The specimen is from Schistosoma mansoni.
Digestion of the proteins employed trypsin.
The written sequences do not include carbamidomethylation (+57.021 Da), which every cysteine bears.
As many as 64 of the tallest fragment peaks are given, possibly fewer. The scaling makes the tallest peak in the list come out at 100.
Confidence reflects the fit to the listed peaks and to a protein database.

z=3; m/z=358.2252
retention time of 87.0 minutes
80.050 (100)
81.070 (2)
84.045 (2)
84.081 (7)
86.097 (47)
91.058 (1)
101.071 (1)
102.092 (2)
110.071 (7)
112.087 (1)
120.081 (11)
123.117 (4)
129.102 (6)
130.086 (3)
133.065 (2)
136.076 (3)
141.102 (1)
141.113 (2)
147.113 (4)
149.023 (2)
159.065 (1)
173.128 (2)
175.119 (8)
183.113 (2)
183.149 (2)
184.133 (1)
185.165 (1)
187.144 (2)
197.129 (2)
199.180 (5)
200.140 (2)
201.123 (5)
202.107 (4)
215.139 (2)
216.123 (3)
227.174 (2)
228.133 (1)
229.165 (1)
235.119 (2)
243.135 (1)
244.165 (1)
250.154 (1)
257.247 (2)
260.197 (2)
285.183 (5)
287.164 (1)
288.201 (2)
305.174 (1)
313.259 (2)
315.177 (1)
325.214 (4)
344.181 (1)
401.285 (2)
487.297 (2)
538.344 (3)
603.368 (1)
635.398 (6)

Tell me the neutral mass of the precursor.
It comes to 1071.654 Da, via (m/z − 1.00728) × 3.

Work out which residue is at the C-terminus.
R = arginine.

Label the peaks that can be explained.
175.119,y1+
288.201,y2+
401.285,y3+
538.344,y4+
635.398,y5+
183.149,a2+
86.097,imm(L/I)
110.071,imm(H)
112.087,imm(R-NH3)

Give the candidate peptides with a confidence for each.
PINLPHILR
Probability correct: 98%

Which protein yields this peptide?
Ala_racemase_N domain-containing protein (A0A5K4FAY2), residues 2 to 10; the same sequence is also encoded elsewhere (other genes: 1).